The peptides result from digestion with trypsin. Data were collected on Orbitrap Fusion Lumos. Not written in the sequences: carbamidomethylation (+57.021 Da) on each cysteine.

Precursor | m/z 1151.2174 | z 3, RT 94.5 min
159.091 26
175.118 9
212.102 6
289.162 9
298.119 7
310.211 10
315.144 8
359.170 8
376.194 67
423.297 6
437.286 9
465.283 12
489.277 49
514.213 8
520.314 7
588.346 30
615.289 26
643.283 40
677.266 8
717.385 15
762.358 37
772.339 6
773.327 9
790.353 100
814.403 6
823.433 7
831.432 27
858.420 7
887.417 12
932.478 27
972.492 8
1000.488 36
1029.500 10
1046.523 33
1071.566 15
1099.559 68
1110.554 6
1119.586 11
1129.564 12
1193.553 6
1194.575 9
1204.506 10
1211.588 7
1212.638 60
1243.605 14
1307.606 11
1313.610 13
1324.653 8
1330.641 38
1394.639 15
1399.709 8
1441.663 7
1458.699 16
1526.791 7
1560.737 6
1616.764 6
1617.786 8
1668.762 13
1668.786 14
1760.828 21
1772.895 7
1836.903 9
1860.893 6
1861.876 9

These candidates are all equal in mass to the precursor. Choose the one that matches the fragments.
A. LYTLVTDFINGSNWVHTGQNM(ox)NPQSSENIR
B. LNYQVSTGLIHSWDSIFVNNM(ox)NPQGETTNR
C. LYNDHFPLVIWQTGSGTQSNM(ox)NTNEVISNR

LYNDHFPLVIWQTGSGTQSNM(ox)NTNEVISNR, listed as C. b and y ions with a match: 4 for A, 2 for B and 19 for C.

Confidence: 0.99
Labelled peaks: 159.091 (immonium W); 175.118 (y1); 289.162 (y2); 310.211 (int PLV); 315.144 (int WQ); 359.170 (y3-NH3); 376.194 (y3); 423.297 (int PLVI); 489.277 (y4); 588.346 (y5); 615.289 (a5); 643.283 (b5); 717.385 (y6); 762.358 (a6); 772.339 (b6-H2O); 773.327 (b6-NH3); 790.353 (b6); 831.432 (y7); 932.478 (y8); 972.492 (a8); 1000.488 (b8); 1029.500 (b18++); 1046.523 (y9); 1071.566 (a9); 1099.559 (b9); 1129.564 (y10-CH4SO); 1193.553 (y10); 1212.638 (b10); 1243.605 (y11-CH4SO); 1307.606 (y11); 1330.641 (y12-CH4SO); 1394.639 (y12); 1458.699 (y13-CH4SO); 1526.791 (b12); 1616.764 (y15-CH4SO)